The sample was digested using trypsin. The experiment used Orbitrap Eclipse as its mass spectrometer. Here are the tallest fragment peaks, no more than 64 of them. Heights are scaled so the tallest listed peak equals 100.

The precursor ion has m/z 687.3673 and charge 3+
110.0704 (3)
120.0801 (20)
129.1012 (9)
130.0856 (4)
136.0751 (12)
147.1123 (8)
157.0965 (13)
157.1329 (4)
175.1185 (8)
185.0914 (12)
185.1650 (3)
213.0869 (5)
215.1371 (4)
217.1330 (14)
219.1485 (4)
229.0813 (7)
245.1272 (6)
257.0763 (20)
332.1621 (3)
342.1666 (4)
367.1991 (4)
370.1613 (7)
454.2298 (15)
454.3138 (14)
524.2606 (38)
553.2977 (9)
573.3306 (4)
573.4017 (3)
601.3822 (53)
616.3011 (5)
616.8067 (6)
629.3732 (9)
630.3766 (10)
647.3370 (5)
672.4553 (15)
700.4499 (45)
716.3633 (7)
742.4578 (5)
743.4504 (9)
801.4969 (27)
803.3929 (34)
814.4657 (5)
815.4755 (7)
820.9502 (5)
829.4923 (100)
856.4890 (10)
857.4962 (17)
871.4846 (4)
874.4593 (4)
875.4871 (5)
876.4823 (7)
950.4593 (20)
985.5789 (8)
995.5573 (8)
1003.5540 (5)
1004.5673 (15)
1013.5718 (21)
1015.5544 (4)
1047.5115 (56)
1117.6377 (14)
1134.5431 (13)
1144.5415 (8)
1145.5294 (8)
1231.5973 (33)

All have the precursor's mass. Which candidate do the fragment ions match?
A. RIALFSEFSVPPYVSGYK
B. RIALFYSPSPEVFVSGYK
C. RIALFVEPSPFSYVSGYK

The answer is C.

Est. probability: 0.99
Fragment annotation: 829.4923: b7 | 1047.5115: y9 | 601.3822: b5 | 700.4499: b6 | 524.2606: y9^2+ | 803.3929: y7 | 1231.5973: y11 | 801.4969: a7 | 1013.5718: b9 | 950.4593: y8 | 120.0801: imm F | 454.2298: y4 | 672.4553: a6 | 217.1330: PF-28 internal | 454.3138: b4 | 1134.5431: y10 | 157.0965: PS-28 internal | 136.0751: imm Y | 185.0914: PS internal | 553.2977: y5 | 129.1012: y1-18 | 995.5573: b9-18 | 985.5789: a9 | 147.1123: y1 | 716.3633: y6 | 616.8067: y11^2+ isotope | 245.1272: PF internal | 616.3011: y11^2+ | 130.0856: y1-17 | 219.1485: b4-17^2+ | 367.1991: y3 | 332.1621: SPF internal